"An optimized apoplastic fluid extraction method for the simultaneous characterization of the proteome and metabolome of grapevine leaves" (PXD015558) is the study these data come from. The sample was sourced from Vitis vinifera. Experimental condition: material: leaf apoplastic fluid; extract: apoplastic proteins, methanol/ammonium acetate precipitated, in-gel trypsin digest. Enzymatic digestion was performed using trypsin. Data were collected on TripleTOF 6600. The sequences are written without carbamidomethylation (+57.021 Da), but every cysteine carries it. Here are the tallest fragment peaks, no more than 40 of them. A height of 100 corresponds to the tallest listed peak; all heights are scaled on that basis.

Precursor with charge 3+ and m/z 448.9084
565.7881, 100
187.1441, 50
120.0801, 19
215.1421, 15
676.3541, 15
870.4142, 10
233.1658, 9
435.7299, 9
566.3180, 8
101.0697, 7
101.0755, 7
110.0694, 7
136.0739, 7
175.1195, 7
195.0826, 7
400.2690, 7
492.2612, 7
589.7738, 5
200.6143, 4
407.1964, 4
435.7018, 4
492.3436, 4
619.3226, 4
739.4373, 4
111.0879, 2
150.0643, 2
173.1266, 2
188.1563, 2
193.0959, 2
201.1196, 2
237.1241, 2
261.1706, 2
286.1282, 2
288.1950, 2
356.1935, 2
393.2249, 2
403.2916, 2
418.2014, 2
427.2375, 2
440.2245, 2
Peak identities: y1 +R = 175.1195; y3 +FA = 393.2249; y5 +PE = 619.3226; y6 +G = 676.3541; y7 2+ +H = 407.1964; y8 +G = 870.4142; y8 2+ = 435.7018; y9 2+ +I = 492.2612; y10 2+ +F = 565.7881; b2 +TI = 215.1421; a2 = 187.1441; Imm-H = 110.0694; Imm-F = 120.0801
Possible peptides:
1. TIFIGHGPEFAR, probability 0.99
PTMs: none | Mass error: +3.5 ppm | Share of listed intensity explained: 69% | Bond coverage: 8 of 11 | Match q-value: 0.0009 | Neutral mass: 1343.703 Da